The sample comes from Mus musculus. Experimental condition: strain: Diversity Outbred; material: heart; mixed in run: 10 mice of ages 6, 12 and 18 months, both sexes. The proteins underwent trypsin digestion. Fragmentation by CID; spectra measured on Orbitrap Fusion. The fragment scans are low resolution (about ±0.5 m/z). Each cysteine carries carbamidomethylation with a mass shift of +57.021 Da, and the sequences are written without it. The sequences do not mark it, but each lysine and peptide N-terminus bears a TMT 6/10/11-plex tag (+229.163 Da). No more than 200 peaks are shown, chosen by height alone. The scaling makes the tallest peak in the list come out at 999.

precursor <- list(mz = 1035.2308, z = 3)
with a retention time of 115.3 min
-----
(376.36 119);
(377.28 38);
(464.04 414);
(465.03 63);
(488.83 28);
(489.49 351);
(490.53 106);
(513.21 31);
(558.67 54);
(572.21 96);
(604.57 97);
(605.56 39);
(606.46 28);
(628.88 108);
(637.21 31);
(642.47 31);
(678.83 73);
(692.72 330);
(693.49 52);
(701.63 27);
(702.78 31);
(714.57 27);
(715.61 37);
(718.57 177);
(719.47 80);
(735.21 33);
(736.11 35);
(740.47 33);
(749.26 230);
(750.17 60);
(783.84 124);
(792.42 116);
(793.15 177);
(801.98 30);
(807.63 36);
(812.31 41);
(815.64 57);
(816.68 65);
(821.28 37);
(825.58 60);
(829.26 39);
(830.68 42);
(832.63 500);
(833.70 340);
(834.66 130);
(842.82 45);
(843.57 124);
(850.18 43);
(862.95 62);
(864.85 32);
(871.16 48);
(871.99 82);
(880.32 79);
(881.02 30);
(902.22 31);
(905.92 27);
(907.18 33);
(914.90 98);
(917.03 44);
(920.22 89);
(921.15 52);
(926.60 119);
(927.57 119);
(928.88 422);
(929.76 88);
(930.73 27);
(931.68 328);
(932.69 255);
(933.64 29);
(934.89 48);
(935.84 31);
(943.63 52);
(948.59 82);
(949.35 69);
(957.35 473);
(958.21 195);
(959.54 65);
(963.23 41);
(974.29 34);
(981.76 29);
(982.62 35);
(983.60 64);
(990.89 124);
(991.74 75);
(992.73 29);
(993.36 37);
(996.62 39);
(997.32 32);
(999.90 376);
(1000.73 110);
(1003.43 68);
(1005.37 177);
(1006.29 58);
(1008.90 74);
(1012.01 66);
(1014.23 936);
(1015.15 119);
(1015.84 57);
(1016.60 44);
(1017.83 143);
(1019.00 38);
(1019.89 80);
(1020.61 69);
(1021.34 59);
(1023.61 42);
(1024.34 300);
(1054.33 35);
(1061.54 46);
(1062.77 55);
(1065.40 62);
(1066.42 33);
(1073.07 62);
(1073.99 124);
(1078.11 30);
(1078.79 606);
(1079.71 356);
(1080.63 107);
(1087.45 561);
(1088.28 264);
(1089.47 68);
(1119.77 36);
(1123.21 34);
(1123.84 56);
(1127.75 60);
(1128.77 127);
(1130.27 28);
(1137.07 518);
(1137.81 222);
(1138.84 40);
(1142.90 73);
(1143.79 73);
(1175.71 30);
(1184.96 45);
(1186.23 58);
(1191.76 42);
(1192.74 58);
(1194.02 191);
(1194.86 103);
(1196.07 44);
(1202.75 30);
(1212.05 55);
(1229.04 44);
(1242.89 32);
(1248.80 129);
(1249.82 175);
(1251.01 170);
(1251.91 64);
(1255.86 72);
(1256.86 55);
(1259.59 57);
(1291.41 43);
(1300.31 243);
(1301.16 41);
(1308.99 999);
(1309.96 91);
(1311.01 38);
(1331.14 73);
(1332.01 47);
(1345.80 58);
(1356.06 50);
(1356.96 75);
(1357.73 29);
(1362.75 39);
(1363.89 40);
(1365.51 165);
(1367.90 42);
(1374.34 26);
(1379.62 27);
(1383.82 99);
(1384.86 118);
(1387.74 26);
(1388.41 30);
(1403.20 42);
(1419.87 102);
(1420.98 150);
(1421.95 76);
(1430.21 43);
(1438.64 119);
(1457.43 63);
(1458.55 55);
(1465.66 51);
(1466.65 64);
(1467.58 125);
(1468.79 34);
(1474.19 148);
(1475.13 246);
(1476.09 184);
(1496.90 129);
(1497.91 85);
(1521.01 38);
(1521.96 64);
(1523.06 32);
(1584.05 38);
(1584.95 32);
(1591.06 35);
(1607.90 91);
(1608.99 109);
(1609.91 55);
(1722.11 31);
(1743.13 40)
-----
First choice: TLNRPDSELQLSTGNGLFVNNDLK (0.99)
Theoretical neutral mass: 3102.6715 Da; Explained intensity: 36%; Backbone bonds with an ion: 17 of 23; Residues whose order the peaks leave open: T1-R4, P5-D6, S7-E8, G14-N15
Annotation: {"376.36": "y1", "377.28": "y1 iso1", "464.04": "b6^2+", "489.49": "y2", "490.53": "y2 iso1", "572.21": "b8^2+", "604.57": "y3", "605.56": "y3 iso1", "692.72": "b10^2+", "714.57": "b4", "718.57": "y4", "719.47": "y4 iso1", "749.26": "b11^2+", "792.42": "b12^2+", "832.63": "y5", "833.70": "y5 iso1", "926.60": "b6", "928.88": "b15^2+", "931.68": "y6", "957.35": "b16^2+", "1078.79": "y7", "1079.71": "y7 iso1", "1087.45": "b18^2+", "1137.07": "b19^2+", "1191.76": "y8", "1194.02": "b20^2+", "1248.80": "y9", "1255.86": "b9", "1256.86": "b9 iso1", "1383.82": "b10", "1419.87": "y11", "1496.90": "b11", "1497.91": "b11 iso1", "1521.01": "y12", "1584.05": "b12", "1584.95": "b12 iso1", "1607.90": "y13", "1608.99": "y13 iso1"}